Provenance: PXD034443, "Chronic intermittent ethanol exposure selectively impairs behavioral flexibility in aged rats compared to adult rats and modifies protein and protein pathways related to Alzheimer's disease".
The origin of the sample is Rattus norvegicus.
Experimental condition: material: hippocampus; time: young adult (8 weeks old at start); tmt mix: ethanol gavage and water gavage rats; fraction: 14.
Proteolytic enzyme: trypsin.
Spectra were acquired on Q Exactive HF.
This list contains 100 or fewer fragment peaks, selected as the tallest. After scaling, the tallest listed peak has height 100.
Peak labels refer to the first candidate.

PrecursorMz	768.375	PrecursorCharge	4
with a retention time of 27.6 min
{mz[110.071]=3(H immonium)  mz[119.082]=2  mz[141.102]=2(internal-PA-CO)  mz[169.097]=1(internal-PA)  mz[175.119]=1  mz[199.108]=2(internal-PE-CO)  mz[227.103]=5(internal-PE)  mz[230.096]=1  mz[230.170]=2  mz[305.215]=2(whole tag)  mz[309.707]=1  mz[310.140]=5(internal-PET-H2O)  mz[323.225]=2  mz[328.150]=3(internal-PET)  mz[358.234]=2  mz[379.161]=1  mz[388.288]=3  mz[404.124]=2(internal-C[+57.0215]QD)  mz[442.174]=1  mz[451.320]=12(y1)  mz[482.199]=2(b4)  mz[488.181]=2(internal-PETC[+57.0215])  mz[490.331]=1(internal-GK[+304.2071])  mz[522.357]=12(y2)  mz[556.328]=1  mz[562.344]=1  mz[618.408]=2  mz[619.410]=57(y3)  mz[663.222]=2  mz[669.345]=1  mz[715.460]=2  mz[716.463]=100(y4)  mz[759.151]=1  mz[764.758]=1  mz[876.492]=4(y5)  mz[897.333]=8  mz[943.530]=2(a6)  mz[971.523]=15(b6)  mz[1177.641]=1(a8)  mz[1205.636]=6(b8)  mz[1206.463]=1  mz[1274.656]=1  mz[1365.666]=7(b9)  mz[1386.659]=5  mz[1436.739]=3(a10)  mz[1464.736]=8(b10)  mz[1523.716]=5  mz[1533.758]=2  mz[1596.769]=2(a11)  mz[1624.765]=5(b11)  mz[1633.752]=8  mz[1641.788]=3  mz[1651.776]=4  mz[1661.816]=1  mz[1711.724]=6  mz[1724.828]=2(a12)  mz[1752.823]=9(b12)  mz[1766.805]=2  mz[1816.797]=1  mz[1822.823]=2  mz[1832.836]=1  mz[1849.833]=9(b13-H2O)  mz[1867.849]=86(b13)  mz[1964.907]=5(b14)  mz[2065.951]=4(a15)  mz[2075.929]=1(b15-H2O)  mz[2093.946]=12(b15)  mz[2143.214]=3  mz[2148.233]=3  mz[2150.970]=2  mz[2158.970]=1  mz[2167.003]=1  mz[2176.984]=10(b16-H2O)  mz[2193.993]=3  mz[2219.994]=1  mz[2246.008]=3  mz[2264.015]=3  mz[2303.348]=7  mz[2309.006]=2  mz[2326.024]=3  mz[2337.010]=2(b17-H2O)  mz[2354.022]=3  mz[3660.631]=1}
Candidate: TDQHGK[+304.2071]PHC[+57.0215]VC[+57.0215]QDPETC[+57.0215]PPAK[+304.2071], very strong
Mods: a TMTpro tag on K6, carbamidomethylation on C9, carbamidomethylation on C11, carbamidomethylation on C17 and a TMTpro tag on K21 | Theoretical neutral mass: 3069.4716 Da | Cleavages seen: 15 of 20 | From protein: SPARC-like protein 1 (Sparcl1, P24054) | Location: 416-436 | Order taken from the database: T1-H4, G5-K6, P7-H8